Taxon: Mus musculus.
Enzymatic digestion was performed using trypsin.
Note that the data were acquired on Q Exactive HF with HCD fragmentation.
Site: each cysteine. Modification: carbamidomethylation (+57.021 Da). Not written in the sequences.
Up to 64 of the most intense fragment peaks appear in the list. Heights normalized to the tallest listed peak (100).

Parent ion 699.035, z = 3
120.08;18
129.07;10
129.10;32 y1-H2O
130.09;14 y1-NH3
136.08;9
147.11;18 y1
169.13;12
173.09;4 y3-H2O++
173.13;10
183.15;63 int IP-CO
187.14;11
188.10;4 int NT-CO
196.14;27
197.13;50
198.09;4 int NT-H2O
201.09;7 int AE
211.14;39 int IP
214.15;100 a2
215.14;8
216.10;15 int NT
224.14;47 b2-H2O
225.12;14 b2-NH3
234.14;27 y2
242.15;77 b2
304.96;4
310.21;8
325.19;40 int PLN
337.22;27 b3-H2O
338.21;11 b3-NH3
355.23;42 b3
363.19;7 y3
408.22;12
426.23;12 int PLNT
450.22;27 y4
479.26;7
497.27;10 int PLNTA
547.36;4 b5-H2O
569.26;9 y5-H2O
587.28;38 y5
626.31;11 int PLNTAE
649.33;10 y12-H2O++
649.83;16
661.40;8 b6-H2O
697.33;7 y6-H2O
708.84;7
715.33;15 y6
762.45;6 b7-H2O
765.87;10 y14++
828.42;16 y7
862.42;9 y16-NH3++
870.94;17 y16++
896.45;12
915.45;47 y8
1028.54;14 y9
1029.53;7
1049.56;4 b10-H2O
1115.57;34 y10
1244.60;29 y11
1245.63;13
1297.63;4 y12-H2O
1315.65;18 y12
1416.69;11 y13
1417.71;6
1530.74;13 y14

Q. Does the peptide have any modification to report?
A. No modification to report.

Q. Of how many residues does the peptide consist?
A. The peptide has 19 residues.

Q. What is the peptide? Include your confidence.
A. QLIPLNTAESLSLQHSESK
Confidence in the match: 0.99
Alternatives: -

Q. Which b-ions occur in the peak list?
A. b2 and b3.

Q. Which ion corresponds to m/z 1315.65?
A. That peak, m/z 1315.65, is y12: the last 12 residues (AESLSLQHSESK), charge 1+.

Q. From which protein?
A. Bromodomain adjacent to zinc finger domain protein 1A (Baz1a, O88379), residues 1386 to 1404.

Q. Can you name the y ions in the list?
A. y1, y2, y3, y4, y5, y6, y7, y8, y9, y10, y11, y12, y13, y14 and y16.